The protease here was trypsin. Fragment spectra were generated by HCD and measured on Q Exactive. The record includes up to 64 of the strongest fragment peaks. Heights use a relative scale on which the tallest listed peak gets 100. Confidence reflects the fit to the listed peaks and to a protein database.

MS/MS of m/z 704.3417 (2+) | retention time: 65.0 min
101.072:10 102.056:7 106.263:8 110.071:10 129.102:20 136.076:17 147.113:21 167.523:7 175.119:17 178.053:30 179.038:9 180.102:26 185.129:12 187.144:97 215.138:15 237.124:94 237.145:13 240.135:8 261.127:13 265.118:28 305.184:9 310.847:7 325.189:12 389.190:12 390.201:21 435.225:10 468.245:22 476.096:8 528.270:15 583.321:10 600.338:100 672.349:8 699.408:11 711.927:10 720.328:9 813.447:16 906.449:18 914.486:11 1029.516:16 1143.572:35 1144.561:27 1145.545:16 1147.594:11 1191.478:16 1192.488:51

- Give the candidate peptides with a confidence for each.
  TYNDTNVPINEK, probability 0.99

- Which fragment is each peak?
  600.338 y5, 237.124 a2, 1143.572 y10, 265.118 b2, 147.113 y1, 390.201 y3, 129.102 y1-H2O, 136.076 immonium Y, 813.447 y7, 1029.516 y9, 325.189 internal PIN, 699.408 y6, 914.486 y8, 102.056 immonium E

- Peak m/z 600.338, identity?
  Assignment for m/z 600.338: y5, i.e. the last 5 residues (PINEK), charge 1+.

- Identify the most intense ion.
  m/z 600.338: y5, the last 5 residues (PINEK), charge 1+.